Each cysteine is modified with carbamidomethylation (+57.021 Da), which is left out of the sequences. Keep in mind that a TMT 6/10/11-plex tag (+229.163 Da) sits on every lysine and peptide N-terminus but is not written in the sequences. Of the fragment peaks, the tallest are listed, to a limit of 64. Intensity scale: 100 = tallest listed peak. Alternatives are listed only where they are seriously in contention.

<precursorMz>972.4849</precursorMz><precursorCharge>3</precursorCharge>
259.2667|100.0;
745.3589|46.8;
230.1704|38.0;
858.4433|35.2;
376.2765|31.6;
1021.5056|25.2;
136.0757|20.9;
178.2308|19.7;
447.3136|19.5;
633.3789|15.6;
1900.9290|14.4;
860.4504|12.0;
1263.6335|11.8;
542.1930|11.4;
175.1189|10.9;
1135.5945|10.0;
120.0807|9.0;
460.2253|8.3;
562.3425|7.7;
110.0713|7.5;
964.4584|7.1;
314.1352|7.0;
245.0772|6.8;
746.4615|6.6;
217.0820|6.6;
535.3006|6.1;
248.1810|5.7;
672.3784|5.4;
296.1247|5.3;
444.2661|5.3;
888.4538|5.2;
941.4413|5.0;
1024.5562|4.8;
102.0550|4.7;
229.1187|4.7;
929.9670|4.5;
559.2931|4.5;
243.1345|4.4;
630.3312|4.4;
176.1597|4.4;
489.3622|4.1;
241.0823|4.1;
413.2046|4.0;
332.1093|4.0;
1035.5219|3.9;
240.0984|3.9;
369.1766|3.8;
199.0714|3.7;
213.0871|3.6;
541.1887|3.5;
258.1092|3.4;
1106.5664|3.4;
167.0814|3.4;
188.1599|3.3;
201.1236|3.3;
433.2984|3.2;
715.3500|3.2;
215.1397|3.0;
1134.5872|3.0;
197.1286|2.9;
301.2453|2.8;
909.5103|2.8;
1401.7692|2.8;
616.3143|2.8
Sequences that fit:
1. DDVADLYLEPSEVSEDYIAN[Deamidated]AK (prob. 0.99)
Chemical formula: C123[13C]8H201N25[15N]2O47
Explained intensity: 55%
Source protein: 5-dehydro-2-deoxygluconokinase (iolC, P42414)
Location: 118-139
Labelled peaks:
102.06 imm(E)
136.08 imm(Y)
199.07 internal-SE-H2O
201.12 internal-DL-CO
215.14 internal-LE-CO
217.08 internal-SE
229.12 internal-DL
230.17 cleaved tag
243.13 internal-LE
245.08 internal-ED
258.11 internal-AN[Deamidated]A
296.12 internal-EPS-H2O
314.14 internal-EPS
332.11 internal-SED
376.28 y1
413.20 internal-PSEV
447.31 y2
460.23 b2
559.29 b3
562.34 y3
630.33 b4
633.38 y4
745.36 b5
746.46 y5
858.44 b6
1021.51 b7
1024.56 y7
1134.59 b8
1135.59 y8-H2O
1263.63 b9

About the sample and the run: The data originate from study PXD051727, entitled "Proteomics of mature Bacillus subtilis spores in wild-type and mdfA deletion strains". Sample source (organism): Bacillus subtilis PY79. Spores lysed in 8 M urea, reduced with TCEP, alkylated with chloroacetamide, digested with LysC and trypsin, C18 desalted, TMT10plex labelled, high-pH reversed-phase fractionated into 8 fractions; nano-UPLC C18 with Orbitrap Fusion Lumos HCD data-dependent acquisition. Recorded for this sample: strain: PY79; material: mature spores; extract: high pH reversed-phase peptide fraction; fraction: 1. Proteolytic enzyme: trypsin.